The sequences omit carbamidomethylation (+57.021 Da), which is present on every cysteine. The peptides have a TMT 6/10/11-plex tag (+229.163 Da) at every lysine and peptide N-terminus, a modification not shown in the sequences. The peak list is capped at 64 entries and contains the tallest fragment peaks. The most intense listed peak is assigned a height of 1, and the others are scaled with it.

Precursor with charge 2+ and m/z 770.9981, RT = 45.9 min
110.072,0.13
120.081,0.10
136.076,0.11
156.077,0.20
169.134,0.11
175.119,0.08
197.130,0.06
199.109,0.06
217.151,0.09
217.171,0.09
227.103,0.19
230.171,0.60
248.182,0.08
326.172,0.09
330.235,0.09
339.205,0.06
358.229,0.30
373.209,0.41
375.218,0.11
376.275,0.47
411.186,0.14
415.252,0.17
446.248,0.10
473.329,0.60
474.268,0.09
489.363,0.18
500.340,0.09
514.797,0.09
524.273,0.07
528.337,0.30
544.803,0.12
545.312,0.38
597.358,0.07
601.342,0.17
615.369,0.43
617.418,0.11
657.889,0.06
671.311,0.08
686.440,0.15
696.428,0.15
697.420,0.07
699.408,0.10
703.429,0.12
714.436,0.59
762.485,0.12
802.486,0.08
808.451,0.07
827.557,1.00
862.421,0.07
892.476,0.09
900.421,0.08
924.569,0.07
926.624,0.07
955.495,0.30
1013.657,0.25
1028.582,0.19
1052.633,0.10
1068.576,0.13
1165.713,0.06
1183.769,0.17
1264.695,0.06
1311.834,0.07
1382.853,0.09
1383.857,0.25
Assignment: QGISVPLQLK
Probability: 0.99
Modifications: only the fixed ones
Calculated mass: 1539.9754 Da
Error: +4.0 ppm
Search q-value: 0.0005
Specificity: one end was not made by the enzyme
Residues the ladder does not order: P6-L7
Fragment annotation:
| m/z | ion |
|---|---|
| 169.134 | internal VP-CO |
| 197.130 | internal VP |
| 230.171 | intact tag |
| 330.235 | a(1) |
| 339.205 | internal PLQ |
| 358.229 | b(1) |
| 376.275 | y(1) |
| 415.252 | b(2) |
| 489.363 | y(2) |
| 500.340 | a(3) |
| 528.337 | b(3) |
| 597.358 | b(4)-H2O |
| 615.369 | b(4) |
| 617.418 | y(3) |
| 686.440 | a(5) |
| 696.428 | b(5)-H2O |
| 697.420 | b(5)-NH3 |
| 714.436 | b(5) |
| 762.485 | precursor-NH3++ |
| 827.557 | y(5) |
| 924.569 | b(7) |
| 926.624 | y(6) |
| 1013.657 | y(7) |
| 1052.633 | b(8) |
| 1165.713 | b(9) |
| 1183.769 | y(9) |

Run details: The sample comes from Rattus norvegicus. The sample: material: adenohypophysis; multiplexed conditions: negative control and GnRH (gonadorelin) treated. Peptides were produced with trypsin as the protease. Instrument used: Q Exactive HF. Fragmentation used: HCD.